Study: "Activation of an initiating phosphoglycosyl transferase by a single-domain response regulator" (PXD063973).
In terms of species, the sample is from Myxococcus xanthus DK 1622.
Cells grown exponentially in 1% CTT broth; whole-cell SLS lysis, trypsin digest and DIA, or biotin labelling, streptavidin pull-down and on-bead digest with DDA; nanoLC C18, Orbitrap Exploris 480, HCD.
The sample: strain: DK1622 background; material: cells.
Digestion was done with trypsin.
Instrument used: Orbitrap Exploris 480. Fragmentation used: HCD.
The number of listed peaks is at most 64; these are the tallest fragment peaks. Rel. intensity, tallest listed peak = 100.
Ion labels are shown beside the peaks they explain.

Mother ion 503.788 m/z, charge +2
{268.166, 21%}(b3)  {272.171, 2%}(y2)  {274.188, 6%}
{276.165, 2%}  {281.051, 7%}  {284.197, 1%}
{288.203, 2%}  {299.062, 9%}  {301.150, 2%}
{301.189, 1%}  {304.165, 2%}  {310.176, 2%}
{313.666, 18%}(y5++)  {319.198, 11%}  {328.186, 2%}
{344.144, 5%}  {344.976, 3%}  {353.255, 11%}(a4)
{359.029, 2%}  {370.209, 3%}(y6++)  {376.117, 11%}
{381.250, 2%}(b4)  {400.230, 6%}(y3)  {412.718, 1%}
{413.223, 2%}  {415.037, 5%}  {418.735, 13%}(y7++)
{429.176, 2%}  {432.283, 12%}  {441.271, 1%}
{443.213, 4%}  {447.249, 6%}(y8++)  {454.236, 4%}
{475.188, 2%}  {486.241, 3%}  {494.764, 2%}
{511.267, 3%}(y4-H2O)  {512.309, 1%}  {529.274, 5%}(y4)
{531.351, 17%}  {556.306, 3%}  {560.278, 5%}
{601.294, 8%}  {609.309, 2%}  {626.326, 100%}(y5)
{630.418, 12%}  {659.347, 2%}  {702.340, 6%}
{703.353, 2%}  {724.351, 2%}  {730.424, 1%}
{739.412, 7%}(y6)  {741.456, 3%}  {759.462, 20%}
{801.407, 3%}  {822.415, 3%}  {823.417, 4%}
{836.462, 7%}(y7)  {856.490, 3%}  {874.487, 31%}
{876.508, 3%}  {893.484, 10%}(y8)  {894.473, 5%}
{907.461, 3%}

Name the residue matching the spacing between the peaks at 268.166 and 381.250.
Measured gap 113.084 versus residue mass 113.084: a match to leucine or isoleucine (L/I).

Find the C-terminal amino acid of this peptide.
Proline, written P.

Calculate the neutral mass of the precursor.
1005.561 Da; that is (m/z − 1.00728) times 2.

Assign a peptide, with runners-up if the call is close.
LGPLPEQRP
Reliability: 99%
Other possibilities: none close

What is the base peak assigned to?
What appears at m/z 626.326 is y5, namely the last 5 residues (PEQRP), charge 1+.

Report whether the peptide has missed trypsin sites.
Count: 0.